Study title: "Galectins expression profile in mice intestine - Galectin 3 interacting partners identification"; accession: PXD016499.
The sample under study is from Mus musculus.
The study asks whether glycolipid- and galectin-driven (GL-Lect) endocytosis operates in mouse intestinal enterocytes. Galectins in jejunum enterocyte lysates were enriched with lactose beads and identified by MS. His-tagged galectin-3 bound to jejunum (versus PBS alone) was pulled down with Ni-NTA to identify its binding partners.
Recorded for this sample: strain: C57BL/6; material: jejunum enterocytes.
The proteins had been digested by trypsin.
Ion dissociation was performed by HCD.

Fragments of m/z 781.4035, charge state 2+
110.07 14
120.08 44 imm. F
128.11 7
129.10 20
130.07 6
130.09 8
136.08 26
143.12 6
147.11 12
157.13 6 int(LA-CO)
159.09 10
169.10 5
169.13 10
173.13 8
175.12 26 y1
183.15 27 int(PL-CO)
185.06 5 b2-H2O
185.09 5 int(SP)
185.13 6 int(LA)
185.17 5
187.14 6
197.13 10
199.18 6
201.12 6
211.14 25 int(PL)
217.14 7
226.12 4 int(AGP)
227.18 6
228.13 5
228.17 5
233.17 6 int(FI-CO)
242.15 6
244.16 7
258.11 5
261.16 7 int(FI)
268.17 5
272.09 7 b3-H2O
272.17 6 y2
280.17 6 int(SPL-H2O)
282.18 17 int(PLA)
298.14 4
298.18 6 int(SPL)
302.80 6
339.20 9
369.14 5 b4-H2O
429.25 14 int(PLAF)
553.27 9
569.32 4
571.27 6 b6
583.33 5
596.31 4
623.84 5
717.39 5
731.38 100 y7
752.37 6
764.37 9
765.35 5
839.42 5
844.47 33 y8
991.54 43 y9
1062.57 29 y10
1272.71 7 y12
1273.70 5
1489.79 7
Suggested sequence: DSSPLAFIPFSAGPR
Assignment confidence: almost certain
Elemental formula: C72H108N18O21 | Precursor mass error: -0.8 ppm | Explained intensity: 60% | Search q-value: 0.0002 | Protein: Leukotriene-B4 omega-hydroxylase 3 (Cyp4f14, Q9EP75) | Species: Mus musculus | Order taken from the database: D1-S3, P4-L5, P9-G13